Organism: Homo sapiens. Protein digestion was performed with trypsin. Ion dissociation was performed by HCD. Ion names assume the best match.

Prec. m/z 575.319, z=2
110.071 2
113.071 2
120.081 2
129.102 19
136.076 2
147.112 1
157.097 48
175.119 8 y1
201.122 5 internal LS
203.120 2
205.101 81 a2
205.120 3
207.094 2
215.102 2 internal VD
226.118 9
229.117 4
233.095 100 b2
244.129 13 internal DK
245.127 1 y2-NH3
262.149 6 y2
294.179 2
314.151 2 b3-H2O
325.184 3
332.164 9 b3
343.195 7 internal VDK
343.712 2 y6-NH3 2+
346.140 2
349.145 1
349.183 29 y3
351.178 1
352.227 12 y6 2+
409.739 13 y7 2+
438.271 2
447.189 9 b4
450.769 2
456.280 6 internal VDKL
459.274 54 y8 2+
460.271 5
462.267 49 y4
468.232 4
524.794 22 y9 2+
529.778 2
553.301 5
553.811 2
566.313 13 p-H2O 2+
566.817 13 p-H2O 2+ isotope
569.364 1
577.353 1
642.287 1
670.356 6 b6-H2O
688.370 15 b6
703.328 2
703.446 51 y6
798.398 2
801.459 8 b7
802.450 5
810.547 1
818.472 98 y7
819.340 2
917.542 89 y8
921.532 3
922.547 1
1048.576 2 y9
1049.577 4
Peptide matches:
- TMVDKLLSSR, 99%
Modifications: none
Chemical formula: C48H88N14O16S
Theoretical neutral mass: 1148.6223 Da
Intensity explained: 83%
Protein: Serine/threonine-protein kinase PLK1 (PLK1, P53350)
Order taken from the database: K5-L6